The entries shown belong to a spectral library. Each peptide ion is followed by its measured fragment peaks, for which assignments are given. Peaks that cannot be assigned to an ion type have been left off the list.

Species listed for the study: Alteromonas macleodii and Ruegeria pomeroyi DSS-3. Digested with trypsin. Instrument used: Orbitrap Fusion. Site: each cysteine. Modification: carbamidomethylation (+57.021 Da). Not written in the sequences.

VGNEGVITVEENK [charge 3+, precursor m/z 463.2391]
157.097;20 "b(2)"
244.128;24 "y(2)-NH3"
261.155;83 "y(2)"
301.113;30 "int(GNE)"
372.187;42 "y(3)-H2O"
390.197;33 "y(3)"
400.183;19 "b(4)"
429.206;23 "a(5)"
440.177;56 "b(5)-NH3"
457.202;34 "b(5)"
501.229;47 "y(4)-H2O"
519.240;92 "y(4)"
539.245;57 "b(6)-NH3"
556.274;25 "b(6)"
618.308;60 "y(5)"
719.354;100 "y(6)"
832.441;16 "y(7)"
Estimated confidence: 0.99